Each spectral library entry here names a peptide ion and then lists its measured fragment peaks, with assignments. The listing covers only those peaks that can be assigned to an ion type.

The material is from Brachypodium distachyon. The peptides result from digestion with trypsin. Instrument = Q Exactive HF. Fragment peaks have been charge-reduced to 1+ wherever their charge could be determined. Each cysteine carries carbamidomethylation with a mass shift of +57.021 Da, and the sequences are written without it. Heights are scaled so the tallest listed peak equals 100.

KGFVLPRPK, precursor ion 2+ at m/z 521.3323
120.08 ... 51 (F immonium)
129.10 ... 100 (y1-H2O)
130.09 ... 23 (y1-NH3)
147.11 ... 20 (y1)
186.12 ... 7 (b2)
297.19 ... 5 (y5-NH3 2+)
304.16 ... 6 (int(GFV))
497.32 ... 12 (y4)
610.41 ... 8 (y5)
709.47 ... 7 (y6)
913.56 ... 20 (y8)
1041.66 ... 11 (precursor)
ID confidence: confident

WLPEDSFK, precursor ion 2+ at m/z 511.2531
120.08 ... 8 (F immonium)
129.10 ... 14 (y1-H2O)
130.09 ... 5 (y1-NH3)
147.11 ... 10 (y1)
159.09 ... 18 (W immonium)
199.11 ... 3 (int(PE-CO))
227.10 ... 4 (int(PE))
272.18 ... 75 (a2)
294.18 ... 4 (y2)
300.17 ... 7 (b2)
342.13 ... 13 (int(PED))
381.21 ... 10 (y3)
429.16 ... 8 (int(PEDS))
478.23 ... 1 (y4-H2O)
496.24 ... 10 (y4)
576.23 ... 4 (int(PEDSF))
607.27 ... 2 (y5-H2O)
625.28 ... 6 (y5)
704.32 ... 5 (y6-H2O)
722.34 ... 100 (y6)
835.42 ... 5 (y7)
ID confidence: confident

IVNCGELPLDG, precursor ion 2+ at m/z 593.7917
173.06 ... 36 (y2-H2O)
185.17 ... 21 (a2)
191.07 ... 74 (y2)
213.16 ... 11 (b2)
300.16 ... 8 (int(GEL))
304.15 ... 13 (y3)
326.17 ... 100 (int(PLD))
327.21 ... 5 (b3)
332.10 ... 6 (int(NCG))
347.10 ... 19 (int(CGE))
383.20 ... 7 (y4-H2O)
401.20 ... 69 (y4)
439.26 ... 5 (int(LPLD))
460.19 ... 17 (int(CGEL))
461.14 ... 32 (int(NCGE))
514.29 ... 13 (y5)
645.30 ... 10 (a6)
656.27 ... 18 (b6-NH3)
673.30 ... 44 (b6)
758.39 ... 8 (a7)
769.36 ... 18 (b7-NH3)
786.38 ... 30 (b7)
883.44 ... 5 (b8)
ID confidence: confident